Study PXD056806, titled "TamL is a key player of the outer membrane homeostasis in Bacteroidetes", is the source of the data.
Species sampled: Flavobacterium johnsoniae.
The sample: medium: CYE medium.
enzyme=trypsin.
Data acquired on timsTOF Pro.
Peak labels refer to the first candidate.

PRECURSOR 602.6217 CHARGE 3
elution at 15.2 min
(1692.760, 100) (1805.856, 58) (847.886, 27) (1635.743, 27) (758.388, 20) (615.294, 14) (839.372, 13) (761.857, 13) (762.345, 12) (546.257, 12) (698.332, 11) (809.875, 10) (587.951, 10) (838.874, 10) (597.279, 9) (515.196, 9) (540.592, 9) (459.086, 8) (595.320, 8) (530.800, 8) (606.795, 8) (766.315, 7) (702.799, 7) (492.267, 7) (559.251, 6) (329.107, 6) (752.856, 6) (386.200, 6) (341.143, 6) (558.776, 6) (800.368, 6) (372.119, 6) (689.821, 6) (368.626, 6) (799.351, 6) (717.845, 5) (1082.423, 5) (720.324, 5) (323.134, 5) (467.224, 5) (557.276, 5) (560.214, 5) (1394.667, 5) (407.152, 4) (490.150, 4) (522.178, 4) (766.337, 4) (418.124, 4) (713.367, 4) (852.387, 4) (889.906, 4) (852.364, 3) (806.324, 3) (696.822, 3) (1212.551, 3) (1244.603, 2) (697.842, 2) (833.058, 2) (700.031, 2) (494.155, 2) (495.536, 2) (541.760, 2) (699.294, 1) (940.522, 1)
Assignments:
m/z 467.224: y3
m/z 595.320: y4
m/z 758.388: y5
m/z 615.294: y9^2+
m/z 696.822: y10^2+
m/z 1635.743: y12
m/z 1692.760: y13
m/z 806.324: b7
m/z 1212.551: y9-NH3
m/z 606.795: y9-NH3^2+
m/z 809.875: y12-NH3^2+
m/z 559.251: b5-H2O
m/z 407.152: internal-NEY
Match: LGNEYNDNKYKYER
ID confidence: very high, 99%
Chemical formula: C79H116N22O27
Precursor mass error: +2.9 ppm
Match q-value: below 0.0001
Protein's organism: Flavobacterium johnsoniae
Order not fixed by the main ion series: N3-E4, N6-D7, N8-K9, Y12-R14